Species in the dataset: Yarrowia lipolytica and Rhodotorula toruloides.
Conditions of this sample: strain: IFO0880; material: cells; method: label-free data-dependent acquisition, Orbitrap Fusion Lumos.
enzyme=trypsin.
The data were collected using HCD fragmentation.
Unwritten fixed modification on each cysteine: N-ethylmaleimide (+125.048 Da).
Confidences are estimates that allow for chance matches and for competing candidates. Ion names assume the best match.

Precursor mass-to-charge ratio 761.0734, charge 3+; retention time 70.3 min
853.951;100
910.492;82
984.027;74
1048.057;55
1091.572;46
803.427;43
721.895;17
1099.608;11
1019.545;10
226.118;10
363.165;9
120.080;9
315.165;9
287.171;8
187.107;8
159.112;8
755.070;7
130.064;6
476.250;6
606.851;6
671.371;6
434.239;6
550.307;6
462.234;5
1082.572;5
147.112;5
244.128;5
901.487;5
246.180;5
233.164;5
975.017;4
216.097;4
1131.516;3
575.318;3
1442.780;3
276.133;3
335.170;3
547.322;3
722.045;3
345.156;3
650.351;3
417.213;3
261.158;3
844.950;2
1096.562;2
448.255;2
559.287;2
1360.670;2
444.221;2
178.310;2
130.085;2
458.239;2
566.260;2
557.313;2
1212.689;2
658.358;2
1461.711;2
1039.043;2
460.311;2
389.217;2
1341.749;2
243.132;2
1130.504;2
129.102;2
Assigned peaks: y1 at 147.11, y2 at 246.18, y4 at 460.31, y10 at 1099.61, y10 2+ at 550.31, y11 at 1212.69, y11 2+ at 606.85, y12 2+ at 671.37, y13 at 1442.78, y13 2+ at 721.90, y14 2+ at 803.43, y15 2+ at 853.95, y16 2+ at 910.49, y17 2+ at 984.03, y18 2+ at 1019.55, y19 2+ at 1048.06, y20 2+ at 1091.57, b2 at 187.11, b3 at 244.13, b4 at 315.17, b5 at 462.23, b6 at 575.32, y1-H2O at 129.10, y1-NH3 at 130.09, y10-NH3 at 1082.57, y15-H2O 2+ at 844.95, y16-H2O 2+ at 901.49, y17-H2O 2+ at 975.02, y19-H2O 2+ at 1039.04, b3-H2O at 226.12, b5-H2O at 444.22, b7-H2O at 658.36, a2 at 159.11, a4 at 287.17, a5 at 434.24, a6 at 547.32, p-H2O 3+ at 755.07, int SGA at 216.10, int FL-CO at 233.16, int EI at 243.13, int FL at 261.16, int GAF at 276.13, int SGAF at 363.17, int GAFL at 389.22, imm F at 120.08
Possible peptides: {"VSGAFLTYTEIPARGEETLVK": "99%"}
Intensity explained: 92%
Bond coverage: 14 of 20
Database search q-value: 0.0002
Measured neutral mass: 2280.198 Da
Order not fixed by the main ion series: P12-E17, T18-L19